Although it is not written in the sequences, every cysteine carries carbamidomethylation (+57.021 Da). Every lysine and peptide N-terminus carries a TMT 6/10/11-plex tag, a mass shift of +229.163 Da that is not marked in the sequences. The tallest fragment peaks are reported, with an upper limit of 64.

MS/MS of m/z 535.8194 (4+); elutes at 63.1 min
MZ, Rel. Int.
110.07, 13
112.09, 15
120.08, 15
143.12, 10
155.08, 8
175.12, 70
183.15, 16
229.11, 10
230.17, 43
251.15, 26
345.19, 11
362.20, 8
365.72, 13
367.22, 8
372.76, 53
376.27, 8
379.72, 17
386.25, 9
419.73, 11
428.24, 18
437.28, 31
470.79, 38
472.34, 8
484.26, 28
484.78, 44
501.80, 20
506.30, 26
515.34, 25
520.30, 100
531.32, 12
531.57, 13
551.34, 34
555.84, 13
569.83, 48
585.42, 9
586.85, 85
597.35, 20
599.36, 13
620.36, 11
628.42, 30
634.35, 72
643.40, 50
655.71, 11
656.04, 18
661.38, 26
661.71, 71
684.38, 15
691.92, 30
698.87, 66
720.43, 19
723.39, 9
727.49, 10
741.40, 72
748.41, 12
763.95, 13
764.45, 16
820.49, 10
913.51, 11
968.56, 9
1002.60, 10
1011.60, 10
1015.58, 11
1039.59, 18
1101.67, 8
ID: DRLSGPLAVEEVLKR
Probability correct: 0.99
Calculated monoisotopic mass: 2139.2781 Da | Mass error: -13.8 ppm | Backbone bonds with an ion: 13 of 14 | Protein match: [F-actin]-monooxygenase MICAL3 (Mical3, Q8CJ19) | Location: 1304-1318
Peak identities: y(1)+ at 175.12, y(4)++ at 372.76, y(5)++ at 437.28, y(6)+ at 1002.60, y(6)++ at 501.80, y(7)+ at 1101.67, y(7)++ at 551.34, y(8)++ at 586.85, y(9)++ at 643.40, y(10)++ at 691.92, y(11)++ at 720.43, y(12)++ at 763.95, y(13)++ at 820.49, y(14)+++ at 599.36, b(1)+ at 345.19, b(2)++ at 251.15, b(5)++ at 379.72, b(6)++ at 428.24, b(7)+ at 968.56, b(7)++ at 484.78, b(8)+ at 1039.59, b(8)++ at 520.30, b(9)++ at 569.83, b(10)++ at 634.35, b(11)++ at 698.87, b(12)++ at 748.41, y(2)-NH3+ at 515.34, y(3)-NH3+ at 628.42, y(4)-NH3+ at 727.49, b(2)-NH3+ at 484.26, b(3)-NH3+ at 597.35, b(4)-NH3+ at 684.38, b(5)-NH3+ at 741.40, b(6)-NH3++ at 419.73, a(8)+ at 1011.60, p-H2O++++ at 531.32, p-NH3++++ at 531.57, GP internal at 155.08, VE internal at 229.11, Imm-R-NH3 at 112.09, intact tag at 230.17, y(12)++ M+1 at 764.45

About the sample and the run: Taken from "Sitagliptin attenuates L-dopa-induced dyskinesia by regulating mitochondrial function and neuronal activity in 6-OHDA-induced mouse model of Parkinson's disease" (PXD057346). Sampled organism(s): Mus musculus. Sample conditions: run type: fraction series; material: striatum; mixed conditions: vehicle + L-dopa and sitagliptin + L-dopa; fraction: fraction 07. Protease: trypsin. MS2 spectra: HCD, acquired on Orbitrap Exploris 240.